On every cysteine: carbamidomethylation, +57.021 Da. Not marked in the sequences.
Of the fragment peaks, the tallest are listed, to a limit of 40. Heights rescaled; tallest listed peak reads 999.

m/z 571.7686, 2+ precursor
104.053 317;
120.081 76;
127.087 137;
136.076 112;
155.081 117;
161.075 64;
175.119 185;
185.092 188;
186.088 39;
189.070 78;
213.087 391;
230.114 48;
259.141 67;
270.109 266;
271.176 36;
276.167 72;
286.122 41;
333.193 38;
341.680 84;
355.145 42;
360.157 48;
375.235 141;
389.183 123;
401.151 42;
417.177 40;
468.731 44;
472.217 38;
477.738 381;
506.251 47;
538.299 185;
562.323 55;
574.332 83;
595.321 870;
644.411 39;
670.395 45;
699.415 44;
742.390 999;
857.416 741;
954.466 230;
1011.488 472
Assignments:
ion	m/z
y1 +R	175.119
y2 +T	276.167
y3 +V	375.235
y4 +Y	538.299
y5 +G	595.321
y6 +F	742.390
y7 +D	857.416
y8 +P	954.466
y8^2+	477.738
y9 +G	1011.488
y9^2+	506.251
b2 +MG	189.070
b3 +P	286.122
b4 +D	401.151
y2-17	259.141
y8-18^2+	468.731
a2	161.075
GP-28 internal	127.087
GP internal	155.081
PD-28 internal	185.092
PD internal	213.087
GPD internal	270.109
PDF internal	360.157
GPDF internal	417.177
Imm-M	104.053
Imm-F	120.081
Imm-Y	136.076
Peptide call: MGPDFGYVTR
Confidence in the match: confident
Alternative assignments: none found
Modified residues: none
Chemical formula: C51H75N13O15S
Calculated monoisotopic mass: 1141.5226 Da
Error: +0.0 ppm
Backbone bonds with an ion: 9 of 9
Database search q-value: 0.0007
Species: Homo sapiens
Observed mass: 1141.523 Da
Termini: one end was not made by the enzyme
Order taken from the database: none

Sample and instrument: The sample was digested using trypsin. The fragmentation method was HCD, and the measurements were made on Q Exactive.